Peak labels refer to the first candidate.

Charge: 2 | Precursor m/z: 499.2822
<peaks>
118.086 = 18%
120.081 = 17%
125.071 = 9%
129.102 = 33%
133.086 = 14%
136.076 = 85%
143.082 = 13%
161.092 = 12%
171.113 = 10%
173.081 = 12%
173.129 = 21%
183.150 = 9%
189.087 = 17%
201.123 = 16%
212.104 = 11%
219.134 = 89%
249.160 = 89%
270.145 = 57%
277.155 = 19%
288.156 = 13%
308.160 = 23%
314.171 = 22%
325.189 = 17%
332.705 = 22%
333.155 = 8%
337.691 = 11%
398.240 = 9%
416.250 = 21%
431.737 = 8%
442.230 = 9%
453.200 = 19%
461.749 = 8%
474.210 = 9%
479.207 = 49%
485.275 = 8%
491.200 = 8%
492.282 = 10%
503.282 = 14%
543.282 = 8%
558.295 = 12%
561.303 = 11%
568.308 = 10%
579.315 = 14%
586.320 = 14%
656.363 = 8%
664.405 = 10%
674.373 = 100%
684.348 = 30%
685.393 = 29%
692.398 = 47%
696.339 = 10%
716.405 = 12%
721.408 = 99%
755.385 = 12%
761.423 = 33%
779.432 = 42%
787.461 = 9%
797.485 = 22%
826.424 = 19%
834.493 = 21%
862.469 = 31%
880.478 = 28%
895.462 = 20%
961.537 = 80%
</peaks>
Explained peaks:
mz,ion
118.09,y1
136.08,Imm-Y
161.09,int(ST-CO)
189.09,int(ST)
201.12,y2-H2O
219.13,y2
249.16,a2
277.16,b2
288.16,y3-H2O
416.25,int(LKSS)
431.74,b8-H2O 2+
492.28,b4
561.30,b5-H2O
579.32,b5
664.41,a6
692.40,b6
721.41,y7
761.42,b7-H2O
779.43,b7
834.49,y8
862.47,b8-H2O
880.48,b8
Matches:
1. YLKSSISTV [firm, 99%]
Precursor error: +0.7 ppm | Intensity explained: 47% | Precursor neutral mass: 996.550 Da | Stretches of unproven order: K3-S4

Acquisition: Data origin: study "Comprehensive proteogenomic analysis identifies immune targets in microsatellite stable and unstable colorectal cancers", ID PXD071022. Species sampled: Homo sapiens. Sample conditions: material: primary tumor tissue (colon); clinical group: colorectal adenocarcinoma; extract: HLA class I peptides (W6/32 immunoprecipitation). There was no protease digestion in this experiment. Acquisition instrument: Orbitrap Ascend.